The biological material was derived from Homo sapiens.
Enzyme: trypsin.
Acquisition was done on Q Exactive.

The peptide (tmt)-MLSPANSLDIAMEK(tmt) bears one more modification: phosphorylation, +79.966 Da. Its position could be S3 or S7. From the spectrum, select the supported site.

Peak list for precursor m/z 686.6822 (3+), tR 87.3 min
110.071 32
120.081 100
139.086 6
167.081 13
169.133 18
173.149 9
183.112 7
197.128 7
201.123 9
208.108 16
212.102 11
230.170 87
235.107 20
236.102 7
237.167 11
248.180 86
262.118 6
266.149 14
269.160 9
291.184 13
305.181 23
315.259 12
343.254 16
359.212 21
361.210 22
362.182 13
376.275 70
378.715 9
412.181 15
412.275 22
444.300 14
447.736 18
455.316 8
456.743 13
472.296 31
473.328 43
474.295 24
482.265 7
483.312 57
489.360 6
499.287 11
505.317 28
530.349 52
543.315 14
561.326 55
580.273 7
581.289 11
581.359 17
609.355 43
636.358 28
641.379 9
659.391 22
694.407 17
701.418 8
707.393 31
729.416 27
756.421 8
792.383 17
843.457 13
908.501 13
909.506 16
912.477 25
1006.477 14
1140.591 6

Modified at S7: (tmt)-MLSPANS(ph)LDIAMEK(tmt). Supporting ion data: b3 at 561.326, b5 at 729.416 and b6 at 843.457. Fit: S7, not S3.

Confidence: 0.99
Fragment assignments: 376.28 is y1 | 505.32 is y2 | 636.36 is y3 | 707.39 is y4 | 361.21 is b1 | 474.30 is b2 | 561.33 is b3 | 729.42 is b5 | 843.46 is b6 | 543.32 is b3-18 | 912.48 is b7-98 | 1140.59 is b9-98 | 701.42 is a5 | 230.17 is cleaved tag